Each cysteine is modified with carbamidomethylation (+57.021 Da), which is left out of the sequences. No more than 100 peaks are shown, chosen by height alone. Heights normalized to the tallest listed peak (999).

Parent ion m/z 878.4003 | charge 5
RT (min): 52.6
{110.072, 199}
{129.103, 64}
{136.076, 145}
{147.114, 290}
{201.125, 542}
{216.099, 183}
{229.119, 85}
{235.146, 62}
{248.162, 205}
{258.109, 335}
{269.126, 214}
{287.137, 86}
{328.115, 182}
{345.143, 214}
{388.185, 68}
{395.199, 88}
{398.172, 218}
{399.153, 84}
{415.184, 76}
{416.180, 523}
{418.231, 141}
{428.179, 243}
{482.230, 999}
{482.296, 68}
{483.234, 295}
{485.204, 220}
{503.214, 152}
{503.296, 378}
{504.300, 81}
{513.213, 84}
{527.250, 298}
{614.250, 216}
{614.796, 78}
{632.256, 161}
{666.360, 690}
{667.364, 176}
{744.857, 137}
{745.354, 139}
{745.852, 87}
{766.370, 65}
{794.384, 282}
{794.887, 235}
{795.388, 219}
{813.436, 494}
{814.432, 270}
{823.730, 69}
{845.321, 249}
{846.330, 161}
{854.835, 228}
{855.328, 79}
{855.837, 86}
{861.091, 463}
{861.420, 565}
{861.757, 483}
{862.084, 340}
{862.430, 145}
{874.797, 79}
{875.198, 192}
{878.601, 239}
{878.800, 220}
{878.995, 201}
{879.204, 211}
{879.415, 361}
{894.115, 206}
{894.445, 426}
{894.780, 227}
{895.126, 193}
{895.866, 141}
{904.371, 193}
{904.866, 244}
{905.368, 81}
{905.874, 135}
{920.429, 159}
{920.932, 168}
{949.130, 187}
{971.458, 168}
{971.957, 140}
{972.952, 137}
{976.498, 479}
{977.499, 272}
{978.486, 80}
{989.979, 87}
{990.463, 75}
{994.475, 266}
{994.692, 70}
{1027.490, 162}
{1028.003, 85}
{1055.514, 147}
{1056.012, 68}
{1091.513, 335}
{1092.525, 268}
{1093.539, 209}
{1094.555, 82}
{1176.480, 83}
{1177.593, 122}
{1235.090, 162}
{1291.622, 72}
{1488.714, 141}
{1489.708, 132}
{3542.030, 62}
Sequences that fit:
  TQTMYKASQ(deam)ESECYVIDAEVLTHDVPYHDYFYTINR: toss-up, 55%
  TQTMYKASQESECYVIDAEVLTHDVPYHDYFYTINR via the M+1 peak: long shot, 30%
  other: long shot, 15%
Source protein: Protein Aster-B (GRAMD1B, Q3KR37) | Precursor neutral mass: 4386.965 Da
Ions assigned under the best match: 110.072 immonium H, 136.076 immonium Y, 415.184 int DAEV, 503.296 y4+, 504.300 y4+ isotope, 513.213 int PYHD, 614.796 y9++, 666.360 y5+, 667.364 y5+ isotope, 744.857 y11++, 745.354 y11++ isotope, 745.852 y11++ 2nd isotope, 794.384 y12++, 794.887 y12++ isotope, 795.388 y12++ 2nd isotope, 813.436 y6+, 854.835 b14++, 861.091 y21+++, 861.420 y21+++ isotope, 861.757 y21+++ 2nd isotope, 874.797 precursor-H2O^5, 894.115 y22+++, 894.445 y22+++ isotope, 894.780 y22+++ 2nd isotope, 895.866 b15-NH3++, 904.371 b15++, 904.866 b15++ isotope, 905.368 b15++ 2nd isotope, 905.874 b15++ 3rd isotope, 920.429 y14++, 920.932 y14++ isotope, 976.498 y7+, 977.499 y7+ isotope, 1027.490 y16++, 1091.513 y8+, 1092.525 y8+ isotope, 1488.714 y11+, 1489.708 y11+ isotope

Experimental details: The biological source of the sample is Homo sapiens. Ions fragmented via HCD.